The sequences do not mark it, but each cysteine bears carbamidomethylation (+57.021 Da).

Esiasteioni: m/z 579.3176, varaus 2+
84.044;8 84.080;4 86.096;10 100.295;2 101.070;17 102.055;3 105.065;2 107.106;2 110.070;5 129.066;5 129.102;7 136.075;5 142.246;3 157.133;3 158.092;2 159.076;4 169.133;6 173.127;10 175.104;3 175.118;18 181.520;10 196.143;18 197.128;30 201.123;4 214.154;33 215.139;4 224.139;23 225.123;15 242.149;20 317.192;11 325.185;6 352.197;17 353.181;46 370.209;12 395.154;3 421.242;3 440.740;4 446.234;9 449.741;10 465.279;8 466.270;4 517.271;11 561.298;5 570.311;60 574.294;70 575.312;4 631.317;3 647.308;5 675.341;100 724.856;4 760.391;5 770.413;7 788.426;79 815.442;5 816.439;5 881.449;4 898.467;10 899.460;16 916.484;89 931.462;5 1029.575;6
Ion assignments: y7 675.34 | y9 916.48 | y8 788.43 | y6 574.29 | p-H2O++ 570.31 | b3-NH3 353.18 | a2 214.15 | int(LT-H2O) 197.13 | b2-H2O 224.14 | b2 242.15 | y1 175.12 | b3-H2O 352.20 | a1 101.07 | y9-NH3 899.46 | b2-NH3 225.12 | b3 370.21 | y5 517.27 | y3 317.19 | imm L/I 86.10 | y9-H2O 898.47 | y9-H2O++ 449.74 | y4 446.23 | imm E-H2O 84.04 | b4-H2O 465.28 | y8-H2O 770.41 | y10 1029.58 | int(GA) 129.07 | int(TG) 159.08 | b4-NH3 466.27 | int(LT) 215.14 | imm E 102.06 | y1-NH3 158.09
Peptide: QLQLTGAEAAR (confidence 0.99)
PTMs: none
Elemental formula: C48H84N16O17
Mass error: +0.5 ppm
From protein: Gpi16 subunit, GPI transamidase component protein (TGME49_308000, S8EMW6)

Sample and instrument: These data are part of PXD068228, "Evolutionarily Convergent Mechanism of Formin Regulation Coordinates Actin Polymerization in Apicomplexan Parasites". Sample from Toxoplasma gondii ME49. Sample details: strain: ME49; extract: in-gel tryptic digest. The peptides come from proteins digested with trypsin. Tandem mass spectra were obtained on Orbitrap Eclipse.